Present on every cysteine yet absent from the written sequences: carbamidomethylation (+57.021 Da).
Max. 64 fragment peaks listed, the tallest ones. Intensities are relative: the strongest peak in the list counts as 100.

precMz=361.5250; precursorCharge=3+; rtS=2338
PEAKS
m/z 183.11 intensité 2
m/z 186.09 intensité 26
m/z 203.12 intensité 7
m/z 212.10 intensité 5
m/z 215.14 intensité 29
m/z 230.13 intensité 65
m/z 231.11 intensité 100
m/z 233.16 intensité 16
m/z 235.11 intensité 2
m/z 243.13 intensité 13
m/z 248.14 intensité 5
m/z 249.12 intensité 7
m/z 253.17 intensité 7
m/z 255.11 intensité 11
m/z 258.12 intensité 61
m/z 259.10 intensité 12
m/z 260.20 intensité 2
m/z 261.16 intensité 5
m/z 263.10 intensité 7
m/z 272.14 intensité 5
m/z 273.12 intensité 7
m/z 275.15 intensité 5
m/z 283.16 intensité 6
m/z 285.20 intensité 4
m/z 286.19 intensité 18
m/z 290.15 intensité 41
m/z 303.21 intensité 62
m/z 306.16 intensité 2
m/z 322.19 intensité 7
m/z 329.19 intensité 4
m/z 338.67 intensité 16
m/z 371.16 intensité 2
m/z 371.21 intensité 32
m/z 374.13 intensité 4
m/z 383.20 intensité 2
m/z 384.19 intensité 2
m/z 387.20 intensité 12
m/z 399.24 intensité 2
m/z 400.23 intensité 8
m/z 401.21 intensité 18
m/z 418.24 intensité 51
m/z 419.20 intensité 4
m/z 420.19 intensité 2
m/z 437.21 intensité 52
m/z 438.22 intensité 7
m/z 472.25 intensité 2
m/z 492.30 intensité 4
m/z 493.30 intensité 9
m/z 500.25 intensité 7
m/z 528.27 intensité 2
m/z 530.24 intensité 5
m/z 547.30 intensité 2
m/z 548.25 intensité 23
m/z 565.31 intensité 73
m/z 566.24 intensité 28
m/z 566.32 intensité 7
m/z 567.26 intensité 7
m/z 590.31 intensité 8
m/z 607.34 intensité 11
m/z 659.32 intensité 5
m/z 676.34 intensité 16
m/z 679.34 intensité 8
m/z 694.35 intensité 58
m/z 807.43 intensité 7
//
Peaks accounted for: 303.21 y2+, 418.24 y3+, 565.31 y4+, 283.16 y4++, 694.35 y5+, 807.43 y6+, 285.20 y2-H2O+, 286.19 y2-NH3+, 400.23 y3-H2O+, 401.21 y3-NH3+, 547.30 y4-H2O+, 676.34 y5-H2O+, 338.67 y5-H2O++, 258.12 b2-H2O+, 259.10 b2-NH3+, 371.21 b3-H2O+, 500.25 b4-H2O+, 248.14 a2+, 215.14 int. LE-CO, 233.16 int. FL-CO, 235.11 int. FD-CO, 243.13 int. LE, 261.16 int. FL, 263.10 int. FD, 272.14 int. DR, 419.20 int. FDR, 548.25 int. EFDR
Putative peptide: QFLEFDRK
Certainty: very strong
Precursor mass error: -2.3 ppm
Explained intensity: 54%
Measured neutral mass: 1081.553 Da
Order not fixed by the main ion series: Q1-F2, R7-K8

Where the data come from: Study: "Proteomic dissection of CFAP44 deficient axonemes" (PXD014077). The sample comes from Leishmania mexicana MHOM/GT/2001/U1103. Conditions of this sample: strain: MHOM/GT/2001/U1103 Cas9 T7; material: flagellar skeletons (axonemes) of promastigotes; genotype: parental (Cas9 T7); extract: detergent- and salt-insoluble flagellar skeleton fraction. Proteins were proteolysed with trypsin. The peptide ions were fragmented by HCD; the mass spectrometer was Q Exactive.